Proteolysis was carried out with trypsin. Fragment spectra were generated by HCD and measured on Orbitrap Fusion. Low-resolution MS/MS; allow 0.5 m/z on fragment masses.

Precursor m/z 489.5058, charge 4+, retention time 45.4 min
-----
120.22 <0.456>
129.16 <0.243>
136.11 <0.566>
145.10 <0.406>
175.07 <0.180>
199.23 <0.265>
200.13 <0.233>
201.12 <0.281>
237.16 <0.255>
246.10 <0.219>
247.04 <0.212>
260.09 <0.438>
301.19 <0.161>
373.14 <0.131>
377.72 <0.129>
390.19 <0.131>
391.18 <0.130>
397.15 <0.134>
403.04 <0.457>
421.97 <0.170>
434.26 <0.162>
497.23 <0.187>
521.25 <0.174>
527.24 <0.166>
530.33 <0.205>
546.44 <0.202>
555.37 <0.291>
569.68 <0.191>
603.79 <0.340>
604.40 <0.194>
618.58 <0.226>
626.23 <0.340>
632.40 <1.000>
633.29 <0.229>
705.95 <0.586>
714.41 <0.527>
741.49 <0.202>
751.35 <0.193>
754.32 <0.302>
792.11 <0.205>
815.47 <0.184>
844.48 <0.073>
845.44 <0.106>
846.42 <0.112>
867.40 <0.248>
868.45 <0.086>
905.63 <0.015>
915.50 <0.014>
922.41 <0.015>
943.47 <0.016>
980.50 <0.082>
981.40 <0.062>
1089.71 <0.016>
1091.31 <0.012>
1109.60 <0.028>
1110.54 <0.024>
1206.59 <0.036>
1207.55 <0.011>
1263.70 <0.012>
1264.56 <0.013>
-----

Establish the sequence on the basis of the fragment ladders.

A neutral mass of 1953.994 Da follows from the precursor at m/z 489.5058 with charge 4+.

The y ions, taken from the C-terminus, build up from water plus a proton (19.018):
y1 175.07: +156.05 = R
y2 246.10: +71.03 = A
y4 497.23: +251.13 = a mass that would fit H + N
y5 626.23: +129.00 = E
y6 754.32: +128.09 = K/Q
y7 867.40: +113.08 = L/I
y8 980.50: +113.10 = L/I
y9 1109.60: +129.10 = E
y10 1206.59: +96.99 = P
y11 1263.70: +57.11 = G
The whole peptide (MH+) lies 691.30 above the last y ion, matching an unresolved gap

The b series is read from the N-terminus and starts from a proton (1.007):
b2 145.10: +144.09 = a mass that would fit G + S
b3 260.09: +114.99 = D
b4 373.14: +113.05 = L/I

b 373.14 plus y 1263.70 differs from the neutral mass plus two protons by 319.17 = a mass that would fit R + Y

The steps fix {144.09}DL{319.17}GPELL(K/Q)E{251.13}AR, where a mass stands for residues that they leave open. Leu and Ile weigh the same, so both are written L.

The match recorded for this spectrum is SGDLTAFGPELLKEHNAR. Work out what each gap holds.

Gap 144.09 -> SG (144.053)
Gap 319.17 -> TAF (319.153)
Gap 251.13 -> HN (251.102)
Peptide mass: 1953.991 Da (calculated).

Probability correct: 0.99
Fragment matches:
120.22  imm F
145.10  b2
175.07  y1
246.10  y2
260.09  b3
373.14  b4
377.72  y6^2
403.04  y10^3
421.97  y11^3
434.26  y7^2
497.23  y4
546.44  y9-H2O^2
555.37  y9^2
603.79  y10^2
626.23  y5
632.40  y11^2
705.95  y12^2
741.49  y13^2
754.32  y6
792.11  y14^2
846.42  b9 or b16-H2O^2
867.40  y7
868.45  y7+i
980.50  y8
981.40  y8+i
1109.60  y9
1110.54  y9+i
1206.59  y10
1207.55  y10+i
1263.70  y11